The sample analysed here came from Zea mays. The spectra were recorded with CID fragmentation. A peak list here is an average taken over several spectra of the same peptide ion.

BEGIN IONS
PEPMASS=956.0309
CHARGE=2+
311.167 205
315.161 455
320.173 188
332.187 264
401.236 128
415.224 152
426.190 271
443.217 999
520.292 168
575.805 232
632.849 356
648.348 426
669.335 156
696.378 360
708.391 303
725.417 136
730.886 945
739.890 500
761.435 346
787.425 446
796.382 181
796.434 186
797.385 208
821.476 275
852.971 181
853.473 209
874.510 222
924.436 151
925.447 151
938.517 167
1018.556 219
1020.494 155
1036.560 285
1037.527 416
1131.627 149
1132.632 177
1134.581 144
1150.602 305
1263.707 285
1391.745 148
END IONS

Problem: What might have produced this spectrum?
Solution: SNLQPQQQLLLQSILST (near certain)

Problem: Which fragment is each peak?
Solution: 315.161: b3, 320.173: y3, 401.236: internal-SILS, 415.224: a4, 426.190: b4-NH3, 443.217: b4, 520.292: y5, 648.348: y6, 708.391: internal-PQQQLL, 761.435: y7, 796.382: b7, 874.510: y8, 924.436: b8, 925.447: b8 isotope, 1020.494: b9-NH3, 1037.527: b9, 1150.602: b10, 1263.707: b11, 1391.745: b12

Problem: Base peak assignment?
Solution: That's b4 at m/z 443.217, in other words the first 4 residues (SNLQ), charge 1+.